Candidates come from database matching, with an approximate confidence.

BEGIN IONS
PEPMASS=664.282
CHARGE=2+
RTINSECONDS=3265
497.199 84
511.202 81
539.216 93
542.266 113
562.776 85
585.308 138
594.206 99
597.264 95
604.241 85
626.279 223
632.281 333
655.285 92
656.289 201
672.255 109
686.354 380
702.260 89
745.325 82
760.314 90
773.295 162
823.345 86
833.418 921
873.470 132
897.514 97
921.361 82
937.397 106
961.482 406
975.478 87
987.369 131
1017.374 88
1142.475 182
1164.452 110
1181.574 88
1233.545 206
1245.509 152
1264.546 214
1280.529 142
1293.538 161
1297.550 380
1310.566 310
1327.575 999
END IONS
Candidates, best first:
1) NALESYAFNM[+15.9949]K, carrying an aluminium ion in place of three protons (+23.958 Da) at an undetermined site | 25%
2) something unlisted | 75%
Precursor neutral mass: 1326.549 Da
Fragment annotation: y9 = 1142.48, b6 = 702.26, b7 = 773.30, b9-NH3 = 1017.37, parent-CH4SO++ = 632.28, parent-H2O++ = 655.29

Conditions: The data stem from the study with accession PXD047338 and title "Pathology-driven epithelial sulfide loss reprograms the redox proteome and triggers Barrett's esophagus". Derived from Homo sapiens. Experimental condition: material: esophageal biopsy. The protein sample was treated with trypsin for digestion. The mass spectrometer used for acquisition was timsTOF Pro 2.